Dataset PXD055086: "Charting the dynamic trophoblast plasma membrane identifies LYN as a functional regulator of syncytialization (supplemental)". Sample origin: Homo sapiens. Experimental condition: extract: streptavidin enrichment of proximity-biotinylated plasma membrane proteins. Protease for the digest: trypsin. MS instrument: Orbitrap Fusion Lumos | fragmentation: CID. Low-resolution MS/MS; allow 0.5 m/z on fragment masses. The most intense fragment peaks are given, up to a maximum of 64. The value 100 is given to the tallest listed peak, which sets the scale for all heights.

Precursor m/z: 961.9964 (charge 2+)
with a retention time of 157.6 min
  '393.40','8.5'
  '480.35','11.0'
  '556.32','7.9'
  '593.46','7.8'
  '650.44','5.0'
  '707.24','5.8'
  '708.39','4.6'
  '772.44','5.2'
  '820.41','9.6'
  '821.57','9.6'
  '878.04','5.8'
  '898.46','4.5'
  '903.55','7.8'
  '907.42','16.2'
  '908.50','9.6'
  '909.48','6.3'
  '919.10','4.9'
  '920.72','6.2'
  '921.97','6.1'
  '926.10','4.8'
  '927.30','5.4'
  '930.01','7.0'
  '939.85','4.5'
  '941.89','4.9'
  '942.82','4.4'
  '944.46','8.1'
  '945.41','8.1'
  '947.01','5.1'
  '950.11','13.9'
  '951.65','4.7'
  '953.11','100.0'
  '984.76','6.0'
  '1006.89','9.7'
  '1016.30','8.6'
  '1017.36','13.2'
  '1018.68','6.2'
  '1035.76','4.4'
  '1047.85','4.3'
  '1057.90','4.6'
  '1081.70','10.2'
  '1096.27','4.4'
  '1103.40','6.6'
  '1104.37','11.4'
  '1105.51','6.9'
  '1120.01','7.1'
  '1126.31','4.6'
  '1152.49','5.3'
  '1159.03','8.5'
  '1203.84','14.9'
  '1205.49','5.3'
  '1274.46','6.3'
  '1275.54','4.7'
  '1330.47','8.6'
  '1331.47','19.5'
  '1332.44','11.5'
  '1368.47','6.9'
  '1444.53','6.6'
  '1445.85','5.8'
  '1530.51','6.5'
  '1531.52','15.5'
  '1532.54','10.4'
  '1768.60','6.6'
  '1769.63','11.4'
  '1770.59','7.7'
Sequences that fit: {"(tmt)-YSIGGLSPFSEYAFR": 0.99}
Backbone bonds with an ion: 8 of 14 | Source protein: Receptor-type tyrosine-protein phosphatase F (PTPRF, P10586) | Position in protein: 374-388 | Observed mass: 1921.978 Da | Order not shown by the fragments: Y1-S2, P8-F9, S10-E11, Y12-R15
Peak identities:
  '393.40','8.5' = y3 or b1
  '480.35','11.0' = b2
  '556.32','7.9' = y4
  '593.46','7.8' = b3
  '650.44','5.0' = b4
  '707.24','5.8' = b5
  '708.39','4.6' = ?
  '772.44','5.2' = y6
  '820.41','9.6' = b6
  '821.57','9.6' = ?
  '878.04','5.8' = ?
  '898.46','4.5' = ?
  '903.55','7.8' = ?
  '907.42','16.2' = b7
  '908.50','9.6' = b7 isotope
  '909.48','6.3' = ?
  '919.10','4.9' = ?
  '920.72','6.2' = ?
  '921.97','6.1' = ?
  '926.10','4.8' = ?
  '927.30','5.4' = ?
  '930.01','7.0' = ?
  '939.85','4.5' = ?
  '941.89','4.9' = ?
  '942.82','4.4' = ?
  '944.46','8.1' = ?
  '945.41','8.1' = ?
  '947.01','5.1' = ?
  '950.11','13.9' = ?
  '951.65','4.7' = ?
  '953.11','100.0' = precursor-H2O++
  '984.76','6.0' = ?
  '1006.89','9.7' = ?
  '1016.30','8.6' = y8
  '1017.36','13.2' = ?
  '1018.68','6.2' = ?
  '1035.76','4.4' = ?
  '1047.85','4.3' = ?
  '1057.90','4.6' = ?
  '1081.70','10.2' = ?
  '1096.27','4.4' = ?
  '1103.40','6.6' = y9
  '1104.37','11.4' = ?
  '1105.51','6.9' = ?
  '1120.01','7.1' = ?
  '1126.31','4.6' = ?
  '1152.49','5.3' = ?
  '1159.03','8.5' = ?
  '1203.84','14.9' = ?
  '1205.49','5.3' = ?
  '1274.46','6.3' = ?
  '1275.54','4.7' = ?
  '1330.47','8.6' = y12
  '1331.47','19.5' = ?
  '1332.44','11.5' = ?
  '1368.47','6.9' = ?
  '1444.53','6.6' = ?
  '1445.85','5.8' = ?
  '1530.51','6.5' = ?
  '1531.52','15.5' = ?
  '1532.54','10.4' = ?
  '1768.60','6.6' = ?
  '1769.63','11.4' = ?
  '1770.59','7.7' = ?